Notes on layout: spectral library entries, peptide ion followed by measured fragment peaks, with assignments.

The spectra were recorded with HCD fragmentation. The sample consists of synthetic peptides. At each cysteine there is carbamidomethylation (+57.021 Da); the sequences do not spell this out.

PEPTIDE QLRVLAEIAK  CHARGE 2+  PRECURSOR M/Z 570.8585
120.081 [3]
129.102 [25] y1-H2O
130.086 [10] y1-NH3
136.076 [3]
147.113 [36] y1
147.423 [2]
182.081 [9]
186.124 [2]
200.139 [8] y2-H2O
218.150 [40] y2
242.150 [4] b2
293.113 [4]
310.140 [2]
331.233 [23] y3
405.744 [15] b7²⁺
406.197 [3]
425.246 [2]
427.265 [3]
448.290 [6]
460.276 [4] y4
461.765 [2]
462.288 [15] b8²⁺
488.803 [2] b9-H2O²⁺
497.804 [6] b9²⁺
504.783 [5]
520.782 [2]
531.315 [4] y5
534.257 [3]
538.281 [2]
539.309 [2]
540.769 [2]
543.302 [4]
546.771 [2]
548.290 [2]
552.285 [3]
553.341 [11]
555.773 [8]
561.319 [2]
561.801 [5]
561.853 [100] parent-H2O²⁺
562.293 [3]
564.950 [2]
567.063 [4]
567.557 [3]
573.303 [2]
574.693 [3]
574.749 [3]
590.328 [3]
610.402 [3] b5
644.397 [3] y6
681.440 [5] b6
698.377 [2]
719.370 [7]
723.394 [2]
743.466 [3] y7
810.483 [53] b7
832.459 [9]
895.573 [4] a8
923.567 [45] b8
960.518 [10]
966.613 [5] a9
976.585 [2] b9-H2O
994.603 [55] b9
1012.620 [8]
Confidence: confident

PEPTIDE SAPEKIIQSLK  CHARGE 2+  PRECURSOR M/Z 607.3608
110.071 [6]
120.081 [7]
129.102 [64] y1-H2O
130.086 [18] y1-NH3
131.082 [58] a2
136.076 [5]
147.113 [36] y1
159.076 [19] b2
159.091 [5]
169.097 [4] internal-AP
173.128 [4]
175.119 [6]
197.164 [3]
199.108 [41] internal-PE-CO
227.102 [47] internal-PE
240.134 [14] internal-EK-H2O
242.150 [5] internal-IQ
242.187 [3] y2-H2O
244.130 [4]
251.150 [5]
256.129 [4] b3
258.145 [4] internal-EK
260.197 [11] y2
311.172 [4] internal-IQS-H2O
329.183 [7] internal-IQS
347.229 [21] y3
353.218 [4] internal-EKI-H2O
355.196 [29] internal-PEK
371.228 [4] internal-EKI
389.726 [4]
398.734 [4]
399.225 [6]
406.767 [4] y7-NH3²⁺
415.280 [10] y7²⁺
424.258 [6]
441.274 [4]
442.267 [4] internal-IIQS
450.273 [7]
457.276 [9] y4-H2O
458.260 [10] y4-NH3
468.281 [24] internal-PEKI
470.794 [7] y8-H2O²⁺
475.288 [20] y4
479.801 [6] y8²⁺
510.317 [10]
519.323 [6] y9-H2O²⁺
528.327 [100] y9²⁺
553.348 [3]
563.846 [7] y10²⁺
570.361 [4] y5-H2O
581.365 [11] internal-PEKII
588.373 [50] y5
626.357 [7] b6
683.461 [6]
701.455 [50] y6
709.423 [11] internal-PEKIIQ
778.441 [5]
796.458 [13]
829.550 [57] y7
891.528 [4]
909.541 [8]
940.597 [4]
958.597 [35] y8
1055.646 [26] y9
Confidence: confident

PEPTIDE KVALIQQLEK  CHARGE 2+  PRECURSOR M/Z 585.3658
129.102 [82] y1-H2O
130.086 [2] y1-NH3
147.113 [13] y1
155.118 [3]
183.149 [8]
197.165 [3]
200.176 [1] a2
210.160 [4] b2-H2O
211.144 [4] b2-NH3
228.171 [21] b2
258.145 [3] y2-H2O
271.213 [1] a3
276.155 [9] y2
281.197 [2] b3-H2O
282.181 [3] b3-NH3
284.197 [1] internal-VAL
299.208 [7] b3
384.297 [4] a4
389.239 [4] y3
391.250 [2] b7²⁺
395.264 [3] b4-NH3
412.292 [10] b4
447.792 [1] b8²⁺
497.380 [4] a5
499.288 [1] y4-H2O
500.271 [1] y4-NH3
512.314 [1] b9²⁺
517.298 [7] y4
521.318 [2] y9²⁺
525.376 [14] b5
554.328 [1]
567.851 [2]
576.362 [6] parent-H2O²⁺
576.854 [66] parent-NH3²⁺
581.403 [1]
627.346 [2] y5-H2O
628.330 [3] y5-NH3
645.357 [23] y5
653.440 [3] b6
667.410 [2]
758.440 [30] y6
764.468 [1] b7-NH3
781.493 [4] b7
796.452 [2]
871.525 [20] y7
894.577 [8] b8
942.562 [100] y8
1006.600 [1] b9-NH3
1023.620 [14] b9
1041.630 [51] y9
1051.625 [2]
Confidence: confident

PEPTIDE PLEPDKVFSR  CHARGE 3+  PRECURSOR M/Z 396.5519
129.102 [28]
159.092 [4]
170.060 [7]
175.119 [6] y1
183.149 [41] a2
209.092 [3]
211.144 [23] b2
213.087 [4] internal-PD
215.139 [9] internal-LE-CO
219.149 [3]
226.119 [5]
243.134 [10] internal-LE
244.128 [3] internal-DK
245.124 [2] y2-NH3
254.648 [9] y4²⁺
262.151 [15] y2
272.176 [3]
310.182 [3] y5-NH3²⁺
318.695 [12] y5²⁺
322.674 [3]
323.172 [7]
324.119 [3] internal-EPD-H2O
331.679 [11] b6-H2O²⁺
340.187 [29] b3
340.684 [2] b6²⁺
341.182 [18] internal-PDK
342.129 [2] internal-EPD
375.235 [4]
376.223 [9]
381.213 [8] b7-H2O²⁺
390.219 [11] b7²⁺
390.549 [14] parent-H2O³⁺
390.894 [22]
392.191 [2] y3-NH3
409.219 [100] y3
415.729 [5] y7-H2O²⁺
424.735 [77] y7²⁺
437.240 [2] b4
440.250 [3] internal-PDKV
444.767 [13]
449.755 [2]
452.213 [2]
471.246 [5]
480.251 [69] y8-H2O²⁺
488.319 [3]
489.256 [14] y8²⁺
501.309 [15]
508.288 [50] y4
518.273 [3]
527.788 [2]
528.289 [2]
533.270 [2]
536.793 [3] y9-H2O²⁺
545.798 [29] y9²⁺
551.283 [6]
552.266 [15] b5
569.292 [4]
636.382 [7] y5
662.359 [3]
664.367 [2]
673.432 [2]
680.361 [11] b6
751.410 [4] y6
848.463 [14] y7
Confidence: confident

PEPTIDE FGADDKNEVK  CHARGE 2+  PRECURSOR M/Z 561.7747
120.081 [28] imm. F
129.102 [17] y1-H2O
130.086 [10] y1-NH3
140.504 [1]
147.113 [49] y1
177.102 [7] a2
205.097 [33] b2
228.171 [4] y2-H2O
231.113 [2]
246.181 [83] y2
276.134 [14] b3
343.161 [1] internal-NEV
357.213 [2] y3-H2O
359.121 [1] internal-GADD
366.697 [3] y6²⁺
375.224 [3] y3
391.161 [18] b4
424.212 [9] y7²⁺
425.191 [3]
439.188 [9] b8²⁺
450.726 [1] y8-H2O²⁺
459.730 [57] y8²⁺
466.212 [2]
471.257 [2] y4-H2O
474.724 [9]
479.236 [1] y9-H2O²⁺
480.210 [1] b9-NH3²⁺
487.215 [2] internal-DKNE
488.241 [100] y9²⁺
489.225 [1]
489.266 [10] y4
506.188 [15] b5
539.272 [3]
540.250 [2]
544.261 [5]
552.770 [43] parent-H2O²⁺
558.066 [1]
565.522 [1]
586.284 [2]
602.244 [1]
617.362 [19] y5
634.286 [6] b6
673.276 [2]
701.314 [1]
730.307 [4]
732.389 [20] y6
748.323 [4] b7
772.350 [3]
829.359 [3]
830.384 [1] y7-NH3
847.416 [26] y7
849.374 [2] a8
859.356 [3] b8-H2O
877.369 [67] b8
900.434 [1] y8-H2O
901.435 [1] y8-NH3
918.453 [18] y8
948.441 [3] a9
957.467 [3] y9-H2O
958.433 [3] b9-H2O
959.408 [2] b9-NH3
975.476 [17] y9
976.437 [39] b9
994.451 [3]
Confidence: confident

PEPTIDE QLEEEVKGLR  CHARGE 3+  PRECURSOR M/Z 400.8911
129.103 [3]
197.129 [14]
214.155 [2] a2
225.124 [4] b2-NH3
237.164 [2] y4²⁺
259.093 [1] internal-EE
286.698 [7] y5²⁺
314.507 [2]
342.214 [3] y6-H2O²⁺
345.225 [5] y3
351.219 [4] y6²⁺
354.167 [1] b3-NH3
358.206 [1] y9³⁺
389.214 [2]
392.242 [2]
394.889 [100] parent-H2O³⁺
406.735 [6] y7-H2O²⁺
415.741 [13] y7²⁺
462.251 [6]
471.257 [17] y8-H2O²⁺
473.320 [3] y4
480.262 [21] y8²⁺
536.804 [3] y9²⁺
592.321 [8]
611.269 [2] b5-H2O
Confidence: confident